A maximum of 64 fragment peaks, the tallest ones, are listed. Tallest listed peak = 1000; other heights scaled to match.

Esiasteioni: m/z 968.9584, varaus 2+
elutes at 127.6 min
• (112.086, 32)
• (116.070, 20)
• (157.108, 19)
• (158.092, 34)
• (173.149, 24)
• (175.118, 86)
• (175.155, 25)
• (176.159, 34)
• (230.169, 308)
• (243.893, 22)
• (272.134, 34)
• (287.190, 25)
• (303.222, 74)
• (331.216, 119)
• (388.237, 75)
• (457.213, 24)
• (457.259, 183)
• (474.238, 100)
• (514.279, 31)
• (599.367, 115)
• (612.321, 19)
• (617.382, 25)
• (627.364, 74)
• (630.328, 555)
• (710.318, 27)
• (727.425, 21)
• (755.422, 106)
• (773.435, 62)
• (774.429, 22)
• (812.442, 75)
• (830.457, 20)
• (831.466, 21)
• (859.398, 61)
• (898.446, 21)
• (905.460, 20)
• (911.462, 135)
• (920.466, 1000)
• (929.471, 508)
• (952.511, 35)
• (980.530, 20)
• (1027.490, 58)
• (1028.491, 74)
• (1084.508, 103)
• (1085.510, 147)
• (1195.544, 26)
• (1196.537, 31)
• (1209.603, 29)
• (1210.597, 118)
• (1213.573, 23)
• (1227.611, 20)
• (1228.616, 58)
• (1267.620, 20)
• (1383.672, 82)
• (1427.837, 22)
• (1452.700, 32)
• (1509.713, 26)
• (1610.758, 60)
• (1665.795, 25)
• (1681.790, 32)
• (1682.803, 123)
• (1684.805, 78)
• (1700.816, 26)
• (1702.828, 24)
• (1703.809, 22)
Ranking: {"[TMT6plex]-TGS[Phospho]GLQGPAGGDGVGGAGGR": "99%"}
Share of listed intensity explained: 43% | Cleavages seen: 8 of 19 | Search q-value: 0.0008 | From protein: Ion transport domain-containing protein (CHLRE_10g444850v5, A0A2K3DAR0) | Taxon: Chlamydomonas reinhardtii | Precursor neutral mass: 1935.902 Da
Fragment annotation:
112.09,immonium R-NH3
157.11,y1-H2O
158.09,y1-NH3
175.12,y1
230.17,whole tag
272.13,y3-NH3
303.22,a1
331.22,b1
388.24,b2
457.21,y6-NH3
457.26,b3-H3PO4
474.24,y6
514.28,b4-H3PO4
627.36,b5-H3PO4
630.33,y8
755.42,b6-H3PO4
812.44,b7-H3PO4
859.40,y11
980.53,b9-H3PO4
1027.49,y13
1028.49,y13 M+1
1084.51,y14
1195.54,y15-NH3
1196.54,y15-NH3 M+1
1209.60,b12-H3PO4

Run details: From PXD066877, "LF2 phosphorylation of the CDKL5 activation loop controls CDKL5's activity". Species sampled: Chlamydomonas reinhardtii. Cleavage enzyme: trypsin. The method of fragmentation was HCD.